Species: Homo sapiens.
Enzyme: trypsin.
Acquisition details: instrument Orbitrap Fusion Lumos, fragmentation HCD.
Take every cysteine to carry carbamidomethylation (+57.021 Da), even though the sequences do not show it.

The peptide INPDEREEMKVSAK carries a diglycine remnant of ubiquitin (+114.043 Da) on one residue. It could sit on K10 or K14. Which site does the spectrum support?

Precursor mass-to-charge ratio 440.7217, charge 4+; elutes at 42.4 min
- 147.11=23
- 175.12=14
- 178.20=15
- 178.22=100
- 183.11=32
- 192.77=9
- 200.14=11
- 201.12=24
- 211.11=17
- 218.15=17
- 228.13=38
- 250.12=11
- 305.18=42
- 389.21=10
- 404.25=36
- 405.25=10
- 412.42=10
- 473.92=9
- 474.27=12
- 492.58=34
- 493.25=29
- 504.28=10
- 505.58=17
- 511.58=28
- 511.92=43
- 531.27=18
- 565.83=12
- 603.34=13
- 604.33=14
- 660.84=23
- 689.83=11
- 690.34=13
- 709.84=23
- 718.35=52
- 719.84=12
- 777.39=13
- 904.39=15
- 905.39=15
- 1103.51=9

The observation of y1 at 147.11, y3 at 305.18 and y4 at 404.25 is consistent with K10 and inconsistent with K14. So it is K10: INPDEREEMK[GG]VSAK.

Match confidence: very high, 99%
Peaks accounted for:
  147.11 y1
  200.14 a2
  201.12 y2-NH3
  211.11 b2-NH3
  218.15 y2
  228.13 b2
  305.18 y3
  389.21 y6++
  404.25 y4
  511.58 y12+++
  511.92 y12+++ isotope
  660.84 y10++
  718.35 y11++
  719.84 b11-NH3++